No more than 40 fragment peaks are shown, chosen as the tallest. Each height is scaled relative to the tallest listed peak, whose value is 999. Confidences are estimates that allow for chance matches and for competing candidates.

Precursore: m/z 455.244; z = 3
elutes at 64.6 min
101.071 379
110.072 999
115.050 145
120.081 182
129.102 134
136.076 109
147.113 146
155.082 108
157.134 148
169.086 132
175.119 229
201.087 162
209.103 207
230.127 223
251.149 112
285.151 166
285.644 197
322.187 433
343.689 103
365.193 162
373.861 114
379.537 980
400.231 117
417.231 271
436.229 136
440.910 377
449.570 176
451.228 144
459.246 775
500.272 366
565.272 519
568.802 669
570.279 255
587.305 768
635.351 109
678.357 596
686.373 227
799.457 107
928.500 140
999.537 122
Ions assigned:
110.072: Imm-H
379.537: y9(3+)
459.246: y3
587.305: y4
568.802: y9(2+)
678.357: b6
565.272: b5
322.187: y2
101.071: Imm-Q
500.272: y8(2+)
417.231: y10(3+)
570.279: y4-NH3
175.119: y1
686.373: y5
230.127: y3(2+)
209.103: int HA
285.644: y4-NH3(2+)
120.081: Imm-F
449.570: parent-NH3(3+)
365.193: b3
201.087: int AE
115.050: b1
451.228: int LHAE
928.500: y7
436.229: b4
999.537: y8
400.231: y6(2+)
251.149: int LH
799.457: y6
343.689: y5(2+)
Best hit: [Carbamyl]-ALHAELVQHFR - firm, 99%
Modified residues: carbamylation on the N-terminus | Formula: C61H94N20O16 | Calculated mass: 1362.7157 Da | Explained intensity: 87% | Bonds covered: 10 of 10 | From protein: Ankyrin repeat domain-containing protein SOWAHC (SOWAHC, Q53LP3) | Residues: 29-39 | Organism: Homo sapiens | Order not shown by the fragments: none

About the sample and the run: Sampled organism(s): Homo sapiens. Proteins were subjected to digestion with trypsin. The data were collected using HCD fragmentation.